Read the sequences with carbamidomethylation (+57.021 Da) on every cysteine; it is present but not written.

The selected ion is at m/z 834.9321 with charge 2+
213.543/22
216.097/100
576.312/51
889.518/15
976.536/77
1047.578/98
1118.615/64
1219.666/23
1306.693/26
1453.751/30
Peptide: SQFSTAASTLVSSVQR (prob. 99%)
Modified residues: none
Calculated monoisotopic mass: 1667.8479 Da
Precursor error: +1.1 ppm
Bonds covered: 8 of 15
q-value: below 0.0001
From protein: Uncharacterized protein (MLI01_22840, A0A4Y4B9C3)
Neutral mass: 1667.850 Da
Residues the ladder does not order: S1-Q2, T9-V11, S12-R16
Interpreted peaks: 216.097 (b2), 576.312 (y5), 889.518 (y8), 976.536 (y9), 1047.578 (y10), 1118.615 (y11), 1219.666 (y12), 1306.693 (y13), 1453.751 (y14)

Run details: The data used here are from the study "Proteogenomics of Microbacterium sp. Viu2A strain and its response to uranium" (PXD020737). Organism(s): Microbacterium sp. Sample details: strain: Viu2A. The protease used was trypsin. Instrument = Q Exactive HF.